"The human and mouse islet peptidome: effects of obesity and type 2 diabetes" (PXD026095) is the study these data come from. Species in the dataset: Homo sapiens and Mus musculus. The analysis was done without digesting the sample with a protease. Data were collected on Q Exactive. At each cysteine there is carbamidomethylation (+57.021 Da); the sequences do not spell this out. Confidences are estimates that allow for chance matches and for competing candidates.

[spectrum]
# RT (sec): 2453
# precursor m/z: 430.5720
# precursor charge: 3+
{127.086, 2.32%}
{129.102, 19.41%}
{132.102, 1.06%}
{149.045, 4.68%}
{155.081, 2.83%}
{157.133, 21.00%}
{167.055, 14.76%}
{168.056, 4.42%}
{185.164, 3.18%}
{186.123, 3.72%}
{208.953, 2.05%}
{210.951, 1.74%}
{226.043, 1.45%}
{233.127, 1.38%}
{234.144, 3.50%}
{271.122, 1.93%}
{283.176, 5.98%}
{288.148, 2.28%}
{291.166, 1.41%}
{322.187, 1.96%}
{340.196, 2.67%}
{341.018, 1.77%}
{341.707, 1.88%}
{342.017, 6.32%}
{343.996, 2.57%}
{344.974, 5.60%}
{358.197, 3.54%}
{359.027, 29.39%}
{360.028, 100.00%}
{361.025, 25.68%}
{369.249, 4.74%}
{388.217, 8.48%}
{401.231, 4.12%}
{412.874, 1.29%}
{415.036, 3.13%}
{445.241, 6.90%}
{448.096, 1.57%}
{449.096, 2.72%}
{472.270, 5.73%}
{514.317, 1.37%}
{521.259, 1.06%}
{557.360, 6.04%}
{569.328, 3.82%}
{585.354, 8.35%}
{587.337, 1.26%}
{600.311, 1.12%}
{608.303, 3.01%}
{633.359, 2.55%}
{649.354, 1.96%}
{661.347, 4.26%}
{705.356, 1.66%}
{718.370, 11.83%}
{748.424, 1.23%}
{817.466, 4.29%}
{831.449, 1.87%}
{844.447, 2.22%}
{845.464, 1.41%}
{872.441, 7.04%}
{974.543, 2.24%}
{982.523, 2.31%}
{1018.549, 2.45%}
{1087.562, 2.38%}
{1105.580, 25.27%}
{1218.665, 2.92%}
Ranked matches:
1) ALMRLPYGPGKS - 0.99
Modifications: none
Theoretical neutral mass: 1288.6962 Da
Precursor mass error: -1.6 ppm
Explained intensity: 28%
Bond coverage: 10 of 11
Measured neutral mass: 1288.694 Da
Peaks accounted for:
| m/z | ion |
|---|---|
| 1105.580 | y10 |
| 157.133 | a2 |
| 388.217 | y4 |
| 585.354 | b5 |
| 445.241 | y5 |
| 557.360 | a5 |
| 283.176 | PGK internal |
| 472.270 | b4 |
| 401.231 | LMR internal |
| 234.144 | y2 |
| 608.303 | y6 |
| 1218.665 | y11 |
| 340.196 | GPGK internal |
| 1087.562 | y10-H2O |
| 982.523 | b9-NH3 |
| 974.543 | y9 |
| 341.707 | b6++ |
| 705.356 | y7 |
| 291.166 | y3 |
| 845.464 | b7 |
| 514.317 | LMRL internal |
| 600.311 | PYGPGK internal |